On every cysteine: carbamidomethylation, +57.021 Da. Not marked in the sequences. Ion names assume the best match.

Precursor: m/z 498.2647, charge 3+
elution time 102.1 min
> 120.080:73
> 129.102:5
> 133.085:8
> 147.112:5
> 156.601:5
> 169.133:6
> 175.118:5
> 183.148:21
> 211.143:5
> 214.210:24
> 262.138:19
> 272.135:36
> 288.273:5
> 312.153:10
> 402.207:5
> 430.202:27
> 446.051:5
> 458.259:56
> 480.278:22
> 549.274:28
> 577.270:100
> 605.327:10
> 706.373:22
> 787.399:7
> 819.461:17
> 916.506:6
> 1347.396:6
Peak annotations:
y1: 147.112
y2: 262.138
y4: 458.259
y5: 605.327
y6: 706.373
y7: 819.461
y8: 916.506
b2: 272.135
b4: 430.202
b5: 577.270
b7: 787.399
y1-H2O: 129.102
a4: 402.207
a5: 549.274
internal PL-CO: 183.148
internal PL: 211.143
internal PVD: 312.153
immonium F: 120.080
Candidate sequences: {"RN[Deamidated]SAFPLTFPVDK": "98%"}
Calculated monoisotopic mass: 1491.7722 Da
Intensity explained: 84%
Cleavages seen: 9 of 12
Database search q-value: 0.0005
Organism: Stylophora pistillata
Residues the ladder does not order: R1-N2, S3-A4, P10-V11

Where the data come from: Sample origin: Stylophora pistillata. Sample details: material: skeleton (cleaned skeletal powder); treatment: BS3 cross-linking; extract: EDTA-soluble skeletal organic matrix. Cleaved with trypsin. The mass spectrometer was Q Exactive HF.